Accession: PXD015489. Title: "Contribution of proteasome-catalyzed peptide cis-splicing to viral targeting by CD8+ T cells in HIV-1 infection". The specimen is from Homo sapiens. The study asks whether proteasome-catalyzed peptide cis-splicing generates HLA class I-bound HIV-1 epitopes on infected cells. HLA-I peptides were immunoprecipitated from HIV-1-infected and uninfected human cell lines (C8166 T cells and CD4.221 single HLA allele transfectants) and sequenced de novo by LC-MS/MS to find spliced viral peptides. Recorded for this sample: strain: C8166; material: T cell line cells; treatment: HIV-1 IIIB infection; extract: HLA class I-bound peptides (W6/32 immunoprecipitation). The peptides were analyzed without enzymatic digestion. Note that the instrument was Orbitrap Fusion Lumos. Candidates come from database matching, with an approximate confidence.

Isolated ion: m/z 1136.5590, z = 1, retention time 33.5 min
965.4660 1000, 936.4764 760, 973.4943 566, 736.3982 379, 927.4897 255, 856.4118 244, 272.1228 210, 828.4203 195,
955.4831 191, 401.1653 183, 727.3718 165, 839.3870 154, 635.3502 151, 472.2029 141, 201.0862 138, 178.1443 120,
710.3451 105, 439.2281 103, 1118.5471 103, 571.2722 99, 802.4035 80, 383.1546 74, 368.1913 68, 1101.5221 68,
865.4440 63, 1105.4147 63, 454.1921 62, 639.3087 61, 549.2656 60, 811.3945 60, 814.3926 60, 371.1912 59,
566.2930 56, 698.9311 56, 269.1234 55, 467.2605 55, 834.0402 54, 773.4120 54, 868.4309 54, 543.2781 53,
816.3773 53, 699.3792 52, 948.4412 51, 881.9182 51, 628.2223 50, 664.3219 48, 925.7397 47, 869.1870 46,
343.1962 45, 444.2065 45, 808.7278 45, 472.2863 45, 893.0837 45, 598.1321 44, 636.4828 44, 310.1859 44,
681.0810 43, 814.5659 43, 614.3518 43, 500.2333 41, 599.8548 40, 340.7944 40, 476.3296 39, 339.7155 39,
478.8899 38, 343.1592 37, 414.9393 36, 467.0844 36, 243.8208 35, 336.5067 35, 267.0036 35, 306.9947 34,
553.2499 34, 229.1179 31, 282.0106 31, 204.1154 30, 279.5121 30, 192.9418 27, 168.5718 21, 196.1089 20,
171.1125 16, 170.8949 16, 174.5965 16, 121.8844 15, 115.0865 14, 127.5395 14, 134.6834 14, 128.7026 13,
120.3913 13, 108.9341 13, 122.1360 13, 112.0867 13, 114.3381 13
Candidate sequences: {"AEAEAVREVY": 0.99}
PTMs: none
Chemical formula: C49H77N13O18
Mass error: +0.7 ppm
Cleavages seen: 8 of 9
Source protein: Crooked neck-like protein 1 (CRNKL1, Q9BZJ0)
Protein positions: 505-514
Order taken from the database: A1-E2
Peak annotations: 112.09 -> imm R-17, 201.09 -> b2, 272.12 -> b3, 371.19 -> int AEAV, 401.17 -> b4, 444.21 -> a5, 454.19 -> b5-18, 472.20 -> b5, 543.28 -> a6, 566.29 -> y4, 571.27 -> b6, 699.38 -> a7, 710.35 -> b7-17, 727.37 -> b7, 736.40 -> y6, 828.42 -> a8, 839.39 -> b8-17, 856.41 -> b8, 865.44 -> y7, 927.49 -> a9, 936.48 -> y8, 955.48 -> b9, 1118.55 -> precursor-18